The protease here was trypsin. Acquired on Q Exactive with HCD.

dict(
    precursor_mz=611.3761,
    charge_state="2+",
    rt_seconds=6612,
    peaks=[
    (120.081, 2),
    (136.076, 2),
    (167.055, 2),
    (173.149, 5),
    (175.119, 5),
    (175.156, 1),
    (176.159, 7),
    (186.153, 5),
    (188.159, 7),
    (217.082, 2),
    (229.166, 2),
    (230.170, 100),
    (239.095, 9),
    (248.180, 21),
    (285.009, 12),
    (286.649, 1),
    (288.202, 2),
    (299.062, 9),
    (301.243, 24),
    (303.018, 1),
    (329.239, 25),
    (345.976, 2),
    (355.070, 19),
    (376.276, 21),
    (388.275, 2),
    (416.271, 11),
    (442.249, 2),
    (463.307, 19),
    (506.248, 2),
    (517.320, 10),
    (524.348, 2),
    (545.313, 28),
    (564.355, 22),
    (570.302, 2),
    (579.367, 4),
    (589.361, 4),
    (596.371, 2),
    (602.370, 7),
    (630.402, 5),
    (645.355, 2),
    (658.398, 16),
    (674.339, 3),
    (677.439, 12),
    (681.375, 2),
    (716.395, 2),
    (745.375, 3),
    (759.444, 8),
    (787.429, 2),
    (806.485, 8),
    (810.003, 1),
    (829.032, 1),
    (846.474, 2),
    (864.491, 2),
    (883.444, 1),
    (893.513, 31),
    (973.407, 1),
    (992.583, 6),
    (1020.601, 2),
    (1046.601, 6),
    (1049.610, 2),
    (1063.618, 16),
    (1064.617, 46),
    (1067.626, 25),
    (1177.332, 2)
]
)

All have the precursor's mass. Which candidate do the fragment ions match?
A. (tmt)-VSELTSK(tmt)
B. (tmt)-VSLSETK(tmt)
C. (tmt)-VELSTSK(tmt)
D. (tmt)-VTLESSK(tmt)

(tmt)-VSELTSK(tmt), labeled A.

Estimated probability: 99%
Explained peaks:
- int(SE), 217.082
- cleaved tag, 230.170
- a1, 301.243
- b1, 329.239
- y1, 376.276
- a2, 388.275
- b2, 416.271
- y2, 463.307
- a3, 517.320
- b3, 545.313
- y3, 564.355
- parent-H2O^2+, 602.370
- a4, 630.402
- b4, 658.398
- y4, 677.439
- b5, 759.444
- y5, 806.485
- b6, 846.474
- y6, 893.513